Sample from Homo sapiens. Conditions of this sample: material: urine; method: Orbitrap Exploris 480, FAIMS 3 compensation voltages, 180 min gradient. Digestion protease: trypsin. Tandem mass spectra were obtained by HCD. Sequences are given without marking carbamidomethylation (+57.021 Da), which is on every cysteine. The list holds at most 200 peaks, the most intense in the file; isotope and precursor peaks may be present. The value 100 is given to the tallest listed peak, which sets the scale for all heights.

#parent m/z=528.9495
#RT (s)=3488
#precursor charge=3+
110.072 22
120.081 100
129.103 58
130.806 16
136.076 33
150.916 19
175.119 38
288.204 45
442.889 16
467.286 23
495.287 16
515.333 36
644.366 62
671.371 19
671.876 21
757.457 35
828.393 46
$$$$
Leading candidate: LERDNAELENLIR [high, 90%]
Modifications: none; Share of listed intensity explained: 43%; Bonds covered: 5 of 12; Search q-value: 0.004; Observed mass: 1583.827 Da; Cleavage: one end was not made by the enzyme; Order not shown by the fragments: L1-E7, N10-L11
Assigned peaks:
  644.366 y5
  828.393 b7
  288.204 y2
  175.119 y1
  515.333 y4
  757.457 y6